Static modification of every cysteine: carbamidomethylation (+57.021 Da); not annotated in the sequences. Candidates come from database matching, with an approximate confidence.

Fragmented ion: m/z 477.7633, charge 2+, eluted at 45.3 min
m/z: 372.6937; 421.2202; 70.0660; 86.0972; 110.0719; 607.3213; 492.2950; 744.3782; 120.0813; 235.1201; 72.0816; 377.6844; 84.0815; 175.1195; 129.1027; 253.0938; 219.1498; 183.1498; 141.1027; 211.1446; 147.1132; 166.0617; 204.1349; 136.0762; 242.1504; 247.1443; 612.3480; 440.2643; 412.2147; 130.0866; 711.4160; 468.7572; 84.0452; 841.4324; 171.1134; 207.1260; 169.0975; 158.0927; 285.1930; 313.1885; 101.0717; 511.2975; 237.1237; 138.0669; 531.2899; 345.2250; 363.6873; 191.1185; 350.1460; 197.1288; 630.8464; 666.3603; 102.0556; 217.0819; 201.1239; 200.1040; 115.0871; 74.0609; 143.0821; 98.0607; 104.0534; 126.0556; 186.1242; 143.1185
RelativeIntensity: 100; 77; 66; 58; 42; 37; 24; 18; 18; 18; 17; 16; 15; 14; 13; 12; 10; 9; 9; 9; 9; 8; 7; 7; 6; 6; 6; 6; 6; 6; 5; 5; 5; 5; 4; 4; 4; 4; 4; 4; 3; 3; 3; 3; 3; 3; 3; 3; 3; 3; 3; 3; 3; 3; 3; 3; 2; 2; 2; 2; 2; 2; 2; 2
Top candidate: IPHDFGLR
Estimated confidence: almost certain, 99%
Formula: C44H67N13O11 | Protein's organism: Homo sapiens | Neutral mass: 953.512 Da | Residues the ladder does not order: G6-L7
Ions assigned: y1 (175.1195); y3 (345.2250); y4 (492.2950); y5 (607.3213); y6 (744.3782); y6(2+) (372.6937); y7 (841.4324); y7(2+) (421.2202); b2 (211.1446); y1-17 (158.0927); y6-18(2+) (363.6873); y7-18(2+) (412.2147); a2 (183.1498); prec-18(2+) (468.7572); GL-28 internal (143.1185); GL internal (171.1134); PH-28 internal (207.1260); PH internal (235.1201); HD internal (253.0938); PHD internal (350.1460); immonium P (70.0660); immonium L/I (86.0972); immonium H (110.0719); immonium F (120.0813)

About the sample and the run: Organism of origin: Homo sapiens. Sample details: treatment: SP1 motif DNA; method: label-free; digestion: trypsin and LysC. Digested with trypsin. Fragment ions were generated by HCD.